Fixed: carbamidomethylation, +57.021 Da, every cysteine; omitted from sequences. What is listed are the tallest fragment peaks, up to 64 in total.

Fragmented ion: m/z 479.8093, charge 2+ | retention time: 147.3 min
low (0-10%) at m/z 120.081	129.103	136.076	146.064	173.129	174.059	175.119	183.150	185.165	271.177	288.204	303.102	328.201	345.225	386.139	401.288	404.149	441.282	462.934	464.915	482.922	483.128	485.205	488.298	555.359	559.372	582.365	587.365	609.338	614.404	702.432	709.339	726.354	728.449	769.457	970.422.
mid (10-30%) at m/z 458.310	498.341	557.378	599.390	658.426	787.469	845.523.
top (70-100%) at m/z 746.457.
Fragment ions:
175.119  y1 +R
288.204  y2 +L
401.288  y3 +I
498.341  y4 +P
599.390  y5 +T
746.457  y6 +F
845.523  y7 +V
271.177  y2-NH3
582.365  y5-NH3
728.449  y6-H2O
185.165  a2
120.081  imm F
Possible identities:
1. IVFTPILR (near certain)
Elemental formula: C47H79N11O10; Error: +3.0 ppm; Intensity explained: 55%; Protein match: Bromodomain domain-containing protein (BN1205_081630, B9QEX3); Order not shown by the fragments: none

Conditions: Organisms in this study: Homo sapiens and Toxoplasma gondii RH. Recorded for this sample: strain: RH AP2XII-1 mAID / AP2XI-2 mAID; material: infected human foreskin fibroblast cells; genotype: AP2XII-1 and AP2XI-2 conditional double knockdown (auxin-inducible degron); treatment: indole-3-acetic acid (AP2 depletion); time: 48 h; medium: DMEM with 10% fetal bovine serum. Digestion of the proteins employed trypsin. The mass spectrometer was Q Exactive HF.